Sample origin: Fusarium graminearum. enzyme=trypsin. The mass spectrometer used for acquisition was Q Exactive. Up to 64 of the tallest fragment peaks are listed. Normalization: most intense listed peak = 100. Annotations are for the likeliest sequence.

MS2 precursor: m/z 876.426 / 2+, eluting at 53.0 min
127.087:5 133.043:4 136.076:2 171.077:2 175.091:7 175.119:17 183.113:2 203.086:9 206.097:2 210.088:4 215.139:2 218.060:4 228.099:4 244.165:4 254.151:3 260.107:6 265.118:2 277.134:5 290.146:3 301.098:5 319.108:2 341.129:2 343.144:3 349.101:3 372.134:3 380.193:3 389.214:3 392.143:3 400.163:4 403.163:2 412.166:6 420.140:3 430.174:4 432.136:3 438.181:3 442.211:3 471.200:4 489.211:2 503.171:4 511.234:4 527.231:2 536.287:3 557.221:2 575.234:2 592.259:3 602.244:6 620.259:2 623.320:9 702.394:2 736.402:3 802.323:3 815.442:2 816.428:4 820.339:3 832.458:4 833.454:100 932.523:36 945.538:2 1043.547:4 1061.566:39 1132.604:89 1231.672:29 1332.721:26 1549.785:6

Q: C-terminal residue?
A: R, that is, arginine.

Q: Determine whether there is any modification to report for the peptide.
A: Yes - carbamidomethylation on C4.

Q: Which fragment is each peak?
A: y1 = 175.119 | y2 = 290.146 | y3 = 389.214 | y4 = 536.287 | y5 = 623.320 | y6 = 736.402 | y7 = 833.454 | y8 = 932.523 | y9 = 1061.566 | y10 = 1132.604 | y11 = 1231.672 | y12 = 1332.721 | y14 = 1549.785 | b2 = 203.086 | b3 = 260.107 | b4 = 420.140 | b6 = 620.259 | b8 = 820.339 | y7-H2O = 815.442 | y7-NH3 = 816.428 | y9-H2O = 1043.547 | b5-H2O = 503.171 | b6-H2O = 602.244 | b8-H2O = 802.323 | a2 = 175.091 | a4 = 392.143 | a6 = 592.259 | internal GC(cam) = 218.060 | internal GC(cam)T-H2O = 301.098 | internal GC(cam)T = 319.108 | internal MGC(cam) = 349.101 | imm C(cam) = 133.043

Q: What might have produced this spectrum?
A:
1) AMGC(cam)TVAEVPISFVDR (confidence 0.99)